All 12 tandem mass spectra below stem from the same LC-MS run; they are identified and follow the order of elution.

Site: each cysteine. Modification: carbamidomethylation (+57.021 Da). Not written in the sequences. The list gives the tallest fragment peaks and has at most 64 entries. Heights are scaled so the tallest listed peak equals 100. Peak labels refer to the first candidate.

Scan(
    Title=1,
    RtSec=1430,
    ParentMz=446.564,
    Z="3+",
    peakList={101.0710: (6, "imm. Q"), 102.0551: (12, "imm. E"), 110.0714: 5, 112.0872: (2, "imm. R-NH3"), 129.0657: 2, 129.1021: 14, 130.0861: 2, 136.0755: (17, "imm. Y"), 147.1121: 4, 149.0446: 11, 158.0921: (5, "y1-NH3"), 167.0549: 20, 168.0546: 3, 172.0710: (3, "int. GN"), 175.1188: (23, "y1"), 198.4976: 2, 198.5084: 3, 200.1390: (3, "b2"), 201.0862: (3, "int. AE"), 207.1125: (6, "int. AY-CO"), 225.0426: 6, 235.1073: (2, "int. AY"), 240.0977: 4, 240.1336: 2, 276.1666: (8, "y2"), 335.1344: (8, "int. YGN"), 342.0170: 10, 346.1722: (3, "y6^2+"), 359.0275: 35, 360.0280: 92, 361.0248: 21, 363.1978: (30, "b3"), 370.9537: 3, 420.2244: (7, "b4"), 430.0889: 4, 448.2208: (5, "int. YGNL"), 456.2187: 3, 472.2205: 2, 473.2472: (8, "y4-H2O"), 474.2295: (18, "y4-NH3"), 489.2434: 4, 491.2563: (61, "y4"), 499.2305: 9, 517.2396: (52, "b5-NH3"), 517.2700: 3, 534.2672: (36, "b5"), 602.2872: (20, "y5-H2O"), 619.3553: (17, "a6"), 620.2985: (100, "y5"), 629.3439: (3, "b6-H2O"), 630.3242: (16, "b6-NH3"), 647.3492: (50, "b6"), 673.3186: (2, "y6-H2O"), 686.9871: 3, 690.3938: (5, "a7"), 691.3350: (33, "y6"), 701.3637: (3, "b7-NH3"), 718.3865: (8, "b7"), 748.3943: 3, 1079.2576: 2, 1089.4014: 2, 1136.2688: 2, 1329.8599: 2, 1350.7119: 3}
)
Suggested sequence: KAYGNLAEQSTR
Confidence: 99%
Intensity explained: 67%

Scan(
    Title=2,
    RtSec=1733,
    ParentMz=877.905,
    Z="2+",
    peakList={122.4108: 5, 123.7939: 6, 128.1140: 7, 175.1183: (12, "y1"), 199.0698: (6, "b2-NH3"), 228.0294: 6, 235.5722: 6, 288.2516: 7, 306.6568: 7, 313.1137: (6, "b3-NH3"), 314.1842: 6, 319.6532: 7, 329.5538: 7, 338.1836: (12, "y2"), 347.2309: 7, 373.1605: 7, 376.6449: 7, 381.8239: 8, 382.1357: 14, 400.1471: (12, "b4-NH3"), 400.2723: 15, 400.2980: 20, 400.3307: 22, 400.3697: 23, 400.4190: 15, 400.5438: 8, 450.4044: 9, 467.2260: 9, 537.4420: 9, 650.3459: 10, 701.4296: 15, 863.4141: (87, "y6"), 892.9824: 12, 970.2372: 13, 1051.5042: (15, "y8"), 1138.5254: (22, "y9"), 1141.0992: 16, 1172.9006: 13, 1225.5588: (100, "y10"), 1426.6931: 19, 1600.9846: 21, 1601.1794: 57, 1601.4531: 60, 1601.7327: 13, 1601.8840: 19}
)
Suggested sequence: QSNSLSSSTPHQYYR
Confidence: 90%
Intensity explained: 35%

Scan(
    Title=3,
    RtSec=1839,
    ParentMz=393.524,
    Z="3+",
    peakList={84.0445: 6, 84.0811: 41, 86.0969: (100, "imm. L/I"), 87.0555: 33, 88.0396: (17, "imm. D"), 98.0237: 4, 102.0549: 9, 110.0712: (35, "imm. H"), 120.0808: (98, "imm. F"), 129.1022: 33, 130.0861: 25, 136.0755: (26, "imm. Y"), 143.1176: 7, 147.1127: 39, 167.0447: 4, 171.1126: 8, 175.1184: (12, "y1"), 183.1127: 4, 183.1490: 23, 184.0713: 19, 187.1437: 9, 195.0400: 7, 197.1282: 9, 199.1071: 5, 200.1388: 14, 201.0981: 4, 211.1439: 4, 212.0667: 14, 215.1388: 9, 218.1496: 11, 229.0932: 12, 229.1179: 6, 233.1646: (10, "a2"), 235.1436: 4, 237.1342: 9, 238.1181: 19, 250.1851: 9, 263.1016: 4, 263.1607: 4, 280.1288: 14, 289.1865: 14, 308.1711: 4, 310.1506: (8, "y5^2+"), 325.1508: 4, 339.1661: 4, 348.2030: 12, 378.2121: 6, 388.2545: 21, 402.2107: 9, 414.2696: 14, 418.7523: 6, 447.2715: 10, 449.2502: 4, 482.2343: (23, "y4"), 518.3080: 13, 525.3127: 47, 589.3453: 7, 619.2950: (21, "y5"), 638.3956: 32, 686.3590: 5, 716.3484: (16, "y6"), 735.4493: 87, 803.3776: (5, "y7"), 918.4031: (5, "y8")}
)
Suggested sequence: FLDSPHSGYR
Confidence: 99%
Intensity explained: 34%
Another precursor seems to contribute: NNITPLHVAAK [z=3] - y1 147.1127, y2 218.1496, b2 229.0932, y3 289.1865, y4 388.2545, y5 525.3127, y6 638.3956, y7 735.4493

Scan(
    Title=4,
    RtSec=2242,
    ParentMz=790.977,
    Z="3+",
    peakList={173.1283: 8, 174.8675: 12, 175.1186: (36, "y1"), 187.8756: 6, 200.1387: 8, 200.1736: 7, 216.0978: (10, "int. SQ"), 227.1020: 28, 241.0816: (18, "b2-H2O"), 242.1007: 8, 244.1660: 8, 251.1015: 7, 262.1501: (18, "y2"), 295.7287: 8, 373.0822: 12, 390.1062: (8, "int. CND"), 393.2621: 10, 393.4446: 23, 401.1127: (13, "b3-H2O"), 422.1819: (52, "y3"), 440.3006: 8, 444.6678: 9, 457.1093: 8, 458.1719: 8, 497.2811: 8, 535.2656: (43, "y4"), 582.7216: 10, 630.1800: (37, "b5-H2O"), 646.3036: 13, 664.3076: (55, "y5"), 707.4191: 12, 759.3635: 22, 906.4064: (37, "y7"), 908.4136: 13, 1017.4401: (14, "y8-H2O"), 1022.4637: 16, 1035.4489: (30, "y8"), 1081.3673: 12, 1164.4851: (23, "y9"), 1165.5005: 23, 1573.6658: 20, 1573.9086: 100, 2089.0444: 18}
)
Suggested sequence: EECNDLCASQEENQEICSR
Confidence: 90%
Intensity explained: 47%

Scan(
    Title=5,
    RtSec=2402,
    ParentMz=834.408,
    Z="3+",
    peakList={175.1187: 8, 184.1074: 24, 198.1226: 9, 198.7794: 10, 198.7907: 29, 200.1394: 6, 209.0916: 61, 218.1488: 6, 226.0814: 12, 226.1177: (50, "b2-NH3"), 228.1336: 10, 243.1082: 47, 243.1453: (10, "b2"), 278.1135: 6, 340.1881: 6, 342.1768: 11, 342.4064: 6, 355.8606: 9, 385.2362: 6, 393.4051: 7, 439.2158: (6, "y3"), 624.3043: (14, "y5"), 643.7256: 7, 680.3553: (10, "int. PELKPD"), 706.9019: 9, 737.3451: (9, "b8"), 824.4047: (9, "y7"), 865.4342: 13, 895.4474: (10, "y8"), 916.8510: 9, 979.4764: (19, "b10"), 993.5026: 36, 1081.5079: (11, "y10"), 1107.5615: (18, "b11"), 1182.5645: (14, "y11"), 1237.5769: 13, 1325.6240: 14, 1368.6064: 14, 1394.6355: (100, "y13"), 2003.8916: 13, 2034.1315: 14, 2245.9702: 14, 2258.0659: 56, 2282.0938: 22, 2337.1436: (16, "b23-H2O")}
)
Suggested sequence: NKPGDAGPELKPDTGEASIANYEK
Confidence: 90%
Intensity explained: 37%

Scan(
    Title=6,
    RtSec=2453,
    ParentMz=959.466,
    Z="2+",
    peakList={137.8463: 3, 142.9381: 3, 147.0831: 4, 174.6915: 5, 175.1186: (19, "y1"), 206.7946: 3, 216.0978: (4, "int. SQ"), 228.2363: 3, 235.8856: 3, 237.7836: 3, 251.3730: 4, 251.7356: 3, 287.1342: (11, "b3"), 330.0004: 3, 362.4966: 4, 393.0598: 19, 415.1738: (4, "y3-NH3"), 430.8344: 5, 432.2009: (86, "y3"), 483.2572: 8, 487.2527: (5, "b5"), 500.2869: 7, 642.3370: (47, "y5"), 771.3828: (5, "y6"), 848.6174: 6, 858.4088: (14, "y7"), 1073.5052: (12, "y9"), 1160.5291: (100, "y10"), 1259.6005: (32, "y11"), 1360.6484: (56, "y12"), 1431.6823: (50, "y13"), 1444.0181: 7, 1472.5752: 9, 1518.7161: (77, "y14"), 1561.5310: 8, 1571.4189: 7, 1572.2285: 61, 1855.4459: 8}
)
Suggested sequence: ASQISATVSSQSEPIPCR
Confidence: 99%
Intensity explained: 74%

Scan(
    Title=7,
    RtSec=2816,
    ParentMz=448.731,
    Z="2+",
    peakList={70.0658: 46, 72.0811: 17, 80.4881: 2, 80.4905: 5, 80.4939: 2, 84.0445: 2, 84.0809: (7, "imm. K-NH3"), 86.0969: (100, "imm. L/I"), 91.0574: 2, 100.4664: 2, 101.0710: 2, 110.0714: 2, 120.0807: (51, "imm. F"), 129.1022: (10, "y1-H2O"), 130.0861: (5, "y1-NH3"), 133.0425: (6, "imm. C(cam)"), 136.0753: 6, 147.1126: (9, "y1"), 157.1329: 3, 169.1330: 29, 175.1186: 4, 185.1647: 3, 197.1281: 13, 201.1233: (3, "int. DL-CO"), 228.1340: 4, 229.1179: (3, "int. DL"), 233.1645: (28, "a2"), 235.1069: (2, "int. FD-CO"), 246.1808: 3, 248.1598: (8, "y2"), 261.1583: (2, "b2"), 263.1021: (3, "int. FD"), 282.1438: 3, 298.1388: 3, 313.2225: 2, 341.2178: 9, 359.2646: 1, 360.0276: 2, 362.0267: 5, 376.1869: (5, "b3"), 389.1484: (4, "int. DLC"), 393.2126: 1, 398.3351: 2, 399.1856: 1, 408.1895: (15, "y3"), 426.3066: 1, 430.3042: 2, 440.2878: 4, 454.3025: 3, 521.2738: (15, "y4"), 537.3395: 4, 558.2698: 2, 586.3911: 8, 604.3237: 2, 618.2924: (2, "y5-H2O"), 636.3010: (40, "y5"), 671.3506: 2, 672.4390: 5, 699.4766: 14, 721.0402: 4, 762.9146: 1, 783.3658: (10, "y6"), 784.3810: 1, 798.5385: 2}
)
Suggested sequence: LFDLCTK
Confidence: 99%
Intensity explained: 59%

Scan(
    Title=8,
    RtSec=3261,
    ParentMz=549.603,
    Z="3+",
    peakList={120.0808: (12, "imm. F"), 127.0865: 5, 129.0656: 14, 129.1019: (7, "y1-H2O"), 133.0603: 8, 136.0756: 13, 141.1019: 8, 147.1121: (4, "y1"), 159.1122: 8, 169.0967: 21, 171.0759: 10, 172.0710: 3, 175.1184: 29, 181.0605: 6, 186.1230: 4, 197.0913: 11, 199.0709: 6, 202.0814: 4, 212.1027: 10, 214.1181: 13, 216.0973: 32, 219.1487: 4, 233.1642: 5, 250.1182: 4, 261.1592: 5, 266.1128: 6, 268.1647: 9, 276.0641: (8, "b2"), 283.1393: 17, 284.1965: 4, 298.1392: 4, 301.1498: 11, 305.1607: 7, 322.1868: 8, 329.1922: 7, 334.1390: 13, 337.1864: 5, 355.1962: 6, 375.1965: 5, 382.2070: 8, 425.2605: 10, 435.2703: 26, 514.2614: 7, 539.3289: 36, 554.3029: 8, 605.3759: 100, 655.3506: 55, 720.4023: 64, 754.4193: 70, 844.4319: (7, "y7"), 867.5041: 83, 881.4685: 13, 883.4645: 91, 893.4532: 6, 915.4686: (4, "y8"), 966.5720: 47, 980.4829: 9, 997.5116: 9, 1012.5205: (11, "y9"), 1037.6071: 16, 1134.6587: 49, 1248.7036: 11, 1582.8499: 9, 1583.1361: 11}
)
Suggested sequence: DCIFVPAGWDNPKK
Confidence: 90%
Intensity explained: 5%
Another precursor seems to contribute: VNSVNPAVIVTELHR [z=3] - y1 175.1184, b2 214.1181, b3 301.1498, y3 425.2605, b5 514.2614, y4 554.3029, y5 655.3506, y6 754.4193, y7 867.5041, y8 966.5720, y9 1037.6071, y10 1134.6587, y11 1248.7036

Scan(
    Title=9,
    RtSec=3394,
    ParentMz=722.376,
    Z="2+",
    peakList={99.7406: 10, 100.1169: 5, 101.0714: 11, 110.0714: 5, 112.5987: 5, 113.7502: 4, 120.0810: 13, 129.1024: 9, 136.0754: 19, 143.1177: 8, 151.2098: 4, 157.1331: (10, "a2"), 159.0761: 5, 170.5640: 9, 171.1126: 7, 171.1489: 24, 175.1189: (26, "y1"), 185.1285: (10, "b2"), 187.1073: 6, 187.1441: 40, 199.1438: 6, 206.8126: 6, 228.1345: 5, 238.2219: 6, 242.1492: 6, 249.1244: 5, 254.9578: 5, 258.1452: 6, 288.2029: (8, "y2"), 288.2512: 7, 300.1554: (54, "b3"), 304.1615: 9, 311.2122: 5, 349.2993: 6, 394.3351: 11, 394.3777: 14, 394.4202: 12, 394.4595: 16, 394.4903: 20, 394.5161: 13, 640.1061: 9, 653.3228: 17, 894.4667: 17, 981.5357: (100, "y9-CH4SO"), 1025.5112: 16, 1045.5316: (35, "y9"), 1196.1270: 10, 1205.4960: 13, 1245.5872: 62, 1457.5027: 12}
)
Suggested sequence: LADVPDM[+15.9949]DIVALR
Confidence: 90%
Intensity explained: 33%

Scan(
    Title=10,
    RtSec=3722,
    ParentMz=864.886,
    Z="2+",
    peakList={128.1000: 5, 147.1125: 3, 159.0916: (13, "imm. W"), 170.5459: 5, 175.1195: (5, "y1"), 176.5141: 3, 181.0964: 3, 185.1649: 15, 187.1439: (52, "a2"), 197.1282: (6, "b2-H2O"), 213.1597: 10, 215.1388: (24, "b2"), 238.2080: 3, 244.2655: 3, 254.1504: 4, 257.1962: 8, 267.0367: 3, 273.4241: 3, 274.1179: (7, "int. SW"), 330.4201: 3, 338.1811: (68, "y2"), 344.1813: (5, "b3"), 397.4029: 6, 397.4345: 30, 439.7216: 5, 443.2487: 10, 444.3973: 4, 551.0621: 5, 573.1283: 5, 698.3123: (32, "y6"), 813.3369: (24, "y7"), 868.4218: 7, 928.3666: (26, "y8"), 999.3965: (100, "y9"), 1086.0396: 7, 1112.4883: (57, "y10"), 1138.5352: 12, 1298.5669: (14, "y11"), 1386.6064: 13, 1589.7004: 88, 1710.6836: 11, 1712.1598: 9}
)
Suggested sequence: TLESWIADDTSGDYR
Confidence: 99%
Intensity explained: 60%

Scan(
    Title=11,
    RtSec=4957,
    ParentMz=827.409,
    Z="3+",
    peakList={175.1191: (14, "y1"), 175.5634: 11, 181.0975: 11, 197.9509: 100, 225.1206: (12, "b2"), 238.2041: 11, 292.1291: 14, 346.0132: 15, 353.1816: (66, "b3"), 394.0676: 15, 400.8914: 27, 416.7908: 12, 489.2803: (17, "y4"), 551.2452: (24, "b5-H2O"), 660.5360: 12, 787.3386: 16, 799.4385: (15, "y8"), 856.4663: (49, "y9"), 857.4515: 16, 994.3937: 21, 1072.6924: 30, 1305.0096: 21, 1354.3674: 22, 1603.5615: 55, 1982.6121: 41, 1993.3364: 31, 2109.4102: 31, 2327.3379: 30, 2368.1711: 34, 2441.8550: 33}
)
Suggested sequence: [-17.0265]-QLQTDYLNVGFYQAGPGGVSINR
Confidence: 90%
Intensity explained: 24%

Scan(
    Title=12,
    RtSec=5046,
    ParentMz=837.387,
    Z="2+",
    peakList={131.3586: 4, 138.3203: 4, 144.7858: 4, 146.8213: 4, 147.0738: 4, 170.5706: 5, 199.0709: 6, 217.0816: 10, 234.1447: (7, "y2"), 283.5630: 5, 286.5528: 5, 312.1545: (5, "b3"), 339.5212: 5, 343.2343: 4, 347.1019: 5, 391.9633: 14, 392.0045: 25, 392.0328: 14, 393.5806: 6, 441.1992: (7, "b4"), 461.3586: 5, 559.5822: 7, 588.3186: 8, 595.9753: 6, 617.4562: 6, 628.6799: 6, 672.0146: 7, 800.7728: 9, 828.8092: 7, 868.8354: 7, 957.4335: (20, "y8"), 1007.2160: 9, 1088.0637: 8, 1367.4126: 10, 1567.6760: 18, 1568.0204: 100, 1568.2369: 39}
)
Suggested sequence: [-17.0265]-QISEYICSTFLDSK
Confidence: 90%
Intensity explained: 9%

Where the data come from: The specimen is from Schistosoma mansoni. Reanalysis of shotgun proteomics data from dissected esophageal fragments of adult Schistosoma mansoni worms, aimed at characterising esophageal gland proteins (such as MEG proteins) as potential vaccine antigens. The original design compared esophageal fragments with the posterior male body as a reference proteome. Sample details: material: esophageal fragment of adult worm; time: adult, 45 days after mouse infection. Digestion enzyme: trypsin. The data come from Q Exactive HF.